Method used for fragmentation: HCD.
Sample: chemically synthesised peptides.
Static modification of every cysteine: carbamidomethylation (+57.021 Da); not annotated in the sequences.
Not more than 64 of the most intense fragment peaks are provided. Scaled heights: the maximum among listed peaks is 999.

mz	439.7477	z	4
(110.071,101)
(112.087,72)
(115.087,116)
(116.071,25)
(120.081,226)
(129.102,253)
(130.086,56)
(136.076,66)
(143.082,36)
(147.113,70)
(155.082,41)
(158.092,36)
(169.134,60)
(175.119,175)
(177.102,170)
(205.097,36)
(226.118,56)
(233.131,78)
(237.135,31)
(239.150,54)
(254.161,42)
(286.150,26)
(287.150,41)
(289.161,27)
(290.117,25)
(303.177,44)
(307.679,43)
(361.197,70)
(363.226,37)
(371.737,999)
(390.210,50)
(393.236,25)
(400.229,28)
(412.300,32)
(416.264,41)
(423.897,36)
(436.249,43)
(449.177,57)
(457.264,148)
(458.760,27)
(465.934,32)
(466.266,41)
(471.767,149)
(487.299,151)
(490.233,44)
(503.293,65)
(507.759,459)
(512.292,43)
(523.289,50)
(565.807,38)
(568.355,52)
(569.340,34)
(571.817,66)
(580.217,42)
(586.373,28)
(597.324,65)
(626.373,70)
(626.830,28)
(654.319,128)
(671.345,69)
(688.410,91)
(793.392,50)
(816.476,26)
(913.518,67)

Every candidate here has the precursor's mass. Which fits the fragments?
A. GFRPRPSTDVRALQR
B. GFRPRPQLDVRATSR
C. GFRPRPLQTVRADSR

Choose A, GFRPRPSTDVRALQR. Series b and y, matched ions: 13 for A, 7 for B and 7 for C.

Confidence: high, 99%
Fragment annotation: 175.119 y1, 303.177 y2, 416.264 y3, 487.299 y4, 371.737 y6^2, 523.289 y9^2, 571.817 y10^2, 465.934 y12^3, 205.097 b2, 361.197 b3, 307.679 b5^2, 507.759 b9^2, 423.897 b11^3, 158.092 y1-NH3, 286.150 y2-NH3, 626.373 y5-NH3, 363.226 y6-NH3^2, 597.324 b5-NH3, 626.830 b11-NH3^2, 177.102 a2, 254.161 int. RP, 654.319 int. PRPSTD, 112.087 R-NH3 immonium, 120.081 F immonium, 466.266 y12^3+i